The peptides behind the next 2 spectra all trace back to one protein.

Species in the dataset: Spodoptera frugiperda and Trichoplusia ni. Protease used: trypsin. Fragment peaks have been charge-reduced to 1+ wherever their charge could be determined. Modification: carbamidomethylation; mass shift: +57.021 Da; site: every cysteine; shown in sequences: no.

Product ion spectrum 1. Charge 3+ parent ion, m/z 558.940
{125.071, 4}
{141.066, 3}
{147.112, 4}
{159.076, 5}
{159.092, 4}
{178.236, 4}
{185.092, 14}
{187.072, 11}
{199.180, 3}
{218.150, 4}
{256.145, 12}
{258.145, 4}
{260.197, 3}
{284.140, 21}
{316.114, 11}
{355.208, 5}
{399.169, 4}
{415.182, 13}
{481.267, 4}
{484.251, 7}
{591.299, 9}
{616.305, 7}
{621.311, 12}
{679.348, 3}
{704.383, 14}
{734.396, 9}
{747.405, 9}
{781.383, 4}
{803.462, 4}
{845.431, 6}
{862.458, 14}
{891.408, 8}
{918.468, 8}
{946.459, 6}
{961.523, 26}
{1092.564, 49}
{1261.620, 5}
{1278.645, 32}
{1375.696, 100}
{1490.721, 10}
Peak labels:
y1 147.112
int(AD-CO) 159.076
immonium W 159.092
b2 185.092
int(AD) 187.072
y2 218.150
int(PW-CO) 256.145
int(PW) 284.140
y3 355.208
int(DPW) 399.169
int(PWM) 415.182
y8++ 481.267
y4 484.251
y5 621.311
y11-H2O++ 679.348
y6 734.396
y13++ 781.383
y7-NH3 845.431
y7 862.458
y8 961.523
y9 1092.564
y10-NH3 1261.620
y10 1278.645
y11 1375.696
y12 1490.721
Proposed sequence: [Acetyl]-AADPWMVQLHEHAK
Estimated probability: 99%

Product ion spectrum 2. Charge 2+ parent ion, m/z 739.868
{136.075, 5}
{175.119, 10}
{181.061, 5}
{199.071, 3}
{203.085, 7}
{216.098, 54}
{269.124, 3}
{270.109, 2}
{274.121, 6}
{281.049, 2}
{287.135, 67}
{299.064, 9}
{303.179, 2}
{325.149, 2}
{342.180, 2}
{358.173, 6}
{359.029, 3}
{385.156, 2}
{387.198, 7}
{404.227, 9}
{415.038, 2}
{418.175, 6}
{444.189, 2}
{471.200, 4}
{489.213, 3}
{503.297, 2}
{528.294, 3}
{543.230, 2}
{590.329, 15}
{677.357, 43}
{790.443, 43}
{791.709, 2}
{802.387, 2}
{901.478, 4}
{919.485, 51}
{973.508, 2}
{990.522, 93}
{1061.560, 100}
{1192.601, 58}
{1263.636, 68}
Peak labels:
y1 175.119
b2-NH3 199.071
int(AM) 203.085
b2 216.098
b3-H2O 269.124
b3-NH3 270.109
int(AMA) 274.121
b3 287.135
y2 303.179
y3-NH3 387.198
y3 404.227
b4 418.175
b5-H2O 471.200
b5 489.213
y4 503.297
y5 590.329
y6 677.357
y7 790.443
y8-H2O 901.478
y8 919.485
y9 990.522
y10 1061.560
y11 1192.601
y12 1263.636
Proposed sequence: SQAMAAELSSVTQR
Estimated probability: 99%

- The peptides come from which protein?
  Intersectin-1-like isoform X1 (LOC113491637, A0A7E5V896, Trichoplusia ni).

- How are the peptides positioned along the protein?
  AADPWMVQLHEHAK (13-26), SQAMAAELSSVTQR (574-587).

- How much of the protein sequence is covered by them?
  Coverage = 28/1154 residues = 2%.